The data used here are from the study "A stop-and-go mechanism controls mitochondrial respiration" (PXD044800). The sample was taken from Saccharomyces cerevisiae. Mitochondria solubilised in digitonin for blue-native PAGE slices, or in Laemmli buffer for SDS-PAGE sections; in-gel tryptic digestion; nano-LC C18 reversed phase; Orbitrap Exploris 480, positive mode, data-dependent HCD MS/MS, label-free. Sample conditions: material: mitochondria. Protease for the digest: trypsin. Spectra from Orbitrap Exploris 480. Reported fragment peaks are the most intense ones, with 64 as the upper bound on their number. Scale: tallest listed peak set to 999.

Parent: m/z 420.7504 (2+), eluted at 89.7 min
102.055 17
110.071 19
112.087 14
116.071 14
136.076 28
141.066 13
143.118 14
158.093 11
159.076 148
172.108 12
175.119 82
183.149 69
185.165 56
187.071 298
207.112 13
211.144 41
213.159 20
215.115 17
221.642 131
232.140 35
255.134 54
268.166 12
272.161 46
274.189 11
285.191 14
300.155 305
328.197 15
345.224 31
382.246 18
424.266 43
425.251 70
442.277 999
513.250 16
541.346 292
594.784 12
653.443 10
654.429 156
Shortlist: {"DALVPIGR": "99%"}
PTMs: none
Precursor mass error: -0.3 ppm
Matched intensity: 92%
Bonds covered: 6 of 7
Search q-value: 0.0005
Protein's organism: Saccharomyces cerevisiae
Cleavage: one end was not made by the enzyme
Interpreted peaks: 442.277: y4; 300.155: b3; 187.071: b2; 541.346: y5; 654.429: y6; 159.076: a2; 221.642: y4^2+; 175.119: y1; 425.251: y4-NH3; 183.149: internal PI-CO; 185.165: internal LV-CO; 272.161: a3; 424.266: y4-H2O; 211.144: internal PI; 232.140: y2; 345.224: y3; 213.159: internal LV; 215.115: y2-NH3; 328.197: y3-NH3; 112.087: immonium R-NH3; 268.166: internal PIG; 158.093: y1-NH3